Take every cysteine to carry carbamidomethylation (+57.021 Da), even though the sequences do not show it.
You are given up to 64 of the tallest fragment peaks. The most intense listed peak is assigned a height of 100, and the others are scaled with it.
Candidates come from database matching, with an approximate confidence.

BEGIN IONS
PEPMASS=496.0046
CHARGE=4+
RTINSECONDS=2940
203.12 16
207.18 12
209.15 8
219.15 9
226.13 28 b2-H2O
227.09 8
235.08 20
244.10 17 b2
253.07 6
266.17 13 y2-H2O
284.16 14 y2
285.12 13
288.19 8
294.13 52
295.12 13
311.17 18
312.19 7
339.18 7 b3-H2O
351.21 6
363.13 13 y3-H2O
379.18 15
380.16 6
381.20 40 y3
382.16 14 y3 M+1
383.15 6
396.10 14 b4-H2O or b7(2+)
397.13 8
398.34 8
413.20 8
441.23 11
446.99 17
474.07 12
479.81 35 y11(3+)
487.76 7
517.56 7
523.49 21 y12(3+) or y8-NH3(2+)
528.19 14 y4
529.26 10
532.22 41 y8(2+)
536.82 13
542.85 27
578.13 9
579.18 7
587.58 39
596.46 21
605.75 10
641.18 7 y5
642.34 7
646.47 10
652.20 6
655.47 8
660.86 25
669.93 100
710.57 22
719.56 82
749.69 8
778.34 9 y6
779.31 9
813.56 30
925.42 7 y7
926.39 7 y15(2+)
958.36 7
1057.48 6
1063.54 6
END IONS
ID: ENIGMVFQHFHLFPHK
Confidence: almost certain
Lower-ranked matches: n/a
Mods: none | Elemental formula: C94H133N25O21S | Calculated monoisotopic mass: 1979.9829 Da | Error: +3.2 ppm | Explained intensity: 28% | Bonds covered: 10 of 15 | Species: Bacillus subtilis | Neutral mass: 1979.989 Da | Residues the ladder does not order: I3-M5, V6-Q8, H15-K16

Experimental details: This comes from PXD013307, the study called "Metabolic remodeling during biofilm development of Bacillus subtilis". The sample under study is from Bacillus subtilis subsp. subtilis NCIB 3610 = ATCC 6051 = DSM 10. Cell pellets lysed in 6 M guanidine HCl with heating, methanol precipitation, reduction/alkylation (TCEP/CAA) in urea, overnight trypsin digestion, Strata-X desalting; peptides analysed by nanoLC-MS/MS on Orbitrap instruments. Experimental condition: strain: NCIB 3610; material: pellicle biofilm cells; time: 32 h. The digestion used trypsin. The experiment used HCD for fragmentation. Fragment tolerance: 0.5 m/z.